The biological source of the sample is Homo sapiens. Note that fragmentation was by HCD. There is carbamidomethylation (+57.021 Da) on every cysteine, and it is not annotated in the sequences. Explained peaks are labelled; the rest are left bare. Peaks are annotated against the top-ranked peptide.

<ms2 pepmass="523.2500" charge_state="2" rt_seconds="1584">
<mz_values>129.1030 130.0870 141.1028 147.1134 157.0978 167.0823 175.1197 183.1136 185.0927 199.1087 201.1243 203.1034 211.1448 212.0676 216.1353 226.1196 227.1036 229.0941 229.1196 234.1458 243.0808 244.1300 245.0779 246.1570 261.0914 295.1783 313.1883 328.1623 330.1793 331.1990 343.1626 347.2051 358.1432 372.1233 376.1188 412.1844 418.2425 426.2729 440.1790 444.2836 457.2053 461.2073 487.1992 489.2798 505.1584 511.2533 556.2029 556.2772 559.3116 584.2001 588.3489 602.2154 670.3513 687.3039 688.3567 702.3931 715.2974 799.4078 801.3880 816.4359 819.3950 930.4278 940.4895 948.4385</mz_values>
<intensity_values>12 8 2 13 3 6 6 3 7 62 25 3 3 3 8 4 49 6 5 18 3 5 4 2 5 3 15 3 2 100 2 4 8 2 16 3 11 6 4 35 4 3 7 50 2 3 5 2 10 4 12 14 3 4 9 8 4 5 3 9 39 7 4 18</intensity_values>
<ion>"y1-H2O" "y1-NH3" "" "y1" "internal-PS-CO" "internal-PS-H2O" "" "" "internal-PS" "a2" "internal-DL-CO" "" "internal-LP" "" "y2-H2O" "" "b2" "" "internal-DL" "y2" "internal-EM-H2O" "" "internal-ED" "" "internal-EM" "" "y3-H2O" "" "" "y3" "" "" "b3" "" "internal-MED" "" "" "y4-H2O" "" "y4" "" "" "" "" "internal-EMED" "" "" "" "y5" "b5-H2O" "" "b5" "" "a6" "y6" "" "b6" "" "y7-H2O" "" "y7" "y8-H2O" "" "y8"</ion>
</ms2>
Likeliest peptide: PEMEDLPSK
ID confidence: 99%
Calculated mass: 1044.4798 Da | Mass error: +5.4 ppm | Share of listed intensity explained: 74% | Backbone bonds with an ion: 8 of 8 | From protein: Nuclear valosin-containing protein-like (NVL, O15381) | Organism: Homo sapiens | Measured neutral mass: 1044.485 Da